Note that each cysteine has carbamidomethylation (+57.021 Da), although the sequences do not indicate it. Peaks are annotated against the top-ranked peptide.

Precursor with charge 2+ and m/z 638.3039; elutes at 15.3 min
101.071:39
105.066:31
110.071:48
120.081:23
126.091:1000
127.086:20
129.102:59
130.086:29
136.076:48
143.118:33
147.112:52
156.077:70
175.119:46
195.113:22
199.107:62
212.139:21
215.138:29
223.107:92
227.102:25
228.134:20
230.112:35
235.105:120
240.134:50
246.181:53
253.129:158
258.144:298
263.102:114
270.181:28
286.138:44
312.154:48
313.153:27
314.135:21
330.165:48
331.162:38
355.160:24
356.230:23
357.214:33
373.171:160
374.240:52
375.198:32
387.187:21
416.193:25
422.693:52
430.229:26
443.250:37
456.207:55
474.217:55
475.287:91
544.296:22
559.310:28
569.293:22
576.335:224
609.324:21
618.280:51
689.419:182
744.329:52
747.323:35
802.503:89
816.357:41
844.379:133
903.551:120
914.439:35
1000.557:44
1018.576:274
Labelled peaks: 156.08: y1 +H, 253.13: y2 +P, 416.19: y3 +Y, 744.33: y6 +AEQ, 914.44: y7 +K[Acetyl], 263.10: b2 +DF, 235.11: a2, 101.07: imm(Q), 110.07: imm(H), 120.08: imm(F), 126.09: imm(K(ac)-NH3), 136.08: imm(Y), 143.12: imm(K(ac))
Shortlist:
#1 DFVK[Acetyl]AEQYPH (prob. 0.80)
#2 anything else (prob. 0.20)
Precursor neutral mass: 1274.593 Da

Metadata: Origin (species): Streptomyces coelicolor. The protease here was trypsin. Peptides were fragmented with HCD and the spectra were recorded on Q Exactive HF-X.